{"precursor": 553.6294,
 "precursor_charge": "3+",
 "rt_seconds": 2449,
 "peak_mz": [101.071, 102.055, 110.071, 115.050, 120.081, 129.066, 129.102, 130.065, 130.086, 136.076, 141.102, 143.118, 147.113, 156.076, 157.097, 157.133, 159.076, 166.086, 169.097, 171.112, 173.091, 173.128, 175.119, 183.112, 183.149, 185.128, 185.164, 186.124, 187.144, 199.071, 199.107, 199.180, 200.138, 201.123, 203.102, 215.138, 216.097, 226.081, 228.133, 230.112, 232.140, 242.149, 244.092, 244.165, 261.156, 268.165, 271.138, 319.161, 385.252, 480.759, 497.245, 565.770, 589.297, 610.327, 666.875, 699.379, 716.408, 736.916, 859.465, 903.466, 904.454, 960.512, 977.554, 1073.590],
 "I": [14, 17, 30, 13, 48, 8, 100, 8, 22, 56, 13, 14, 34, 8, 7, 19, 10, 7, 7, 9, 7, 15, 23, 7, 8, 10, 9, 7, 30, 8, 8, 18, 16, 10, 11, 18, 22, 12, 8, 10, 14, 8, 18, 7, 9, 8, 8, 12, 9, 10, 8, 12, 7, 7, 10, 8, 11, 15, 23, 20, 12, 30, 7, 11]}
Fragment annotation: 147.113 -> y1, 319.161 -> y3, 859.465 -> y8, 960.512 -> y9, 480.759 -> y9²⁺, 1073.590 -> y10, 244.092 -> b2, 129.102 -> y1-H2O, 130.086 -> y1-NH3, 226.081 -> b2-H2O, 216.097 -> a2, 230.112 -> internal GAT, 242.149 -> internal AIG, 102.055 -> imm(E)
Proposed sequence: NEGATLLTGGK(gg)AIGDK (confidence 0.90)
Modifications: a diglycine remnant of ubiquitin on K11
Formula: C69H119N21O26
Calculated mass: 1657.8635 Da
Precursor error: +1.7 ppm
Explained intensity: 33%
Cleavages seen: 6 of 15
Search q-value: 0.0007
Neutral mass: 1657.866 Da
Residues the ladder does not order: N1-E2, G3-L6, G9-I13, G14-D15

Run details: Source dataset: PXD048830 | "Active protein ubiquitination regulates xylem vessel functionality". The sample originates from Arabidopsis thaliana. Conditions of this sample: material: seedling; treatment: dexamethasone (DEX); dose: 10 uM; time: 6 h; medium: Murashige and Skoog medium; extract: ubiquitin remnant (K-ε-GG) peptide immunoprecipitation. Protein cleavage by trypsin. The instrument in this experiment was Q Exactive Plus; ions were fragmented by HCD.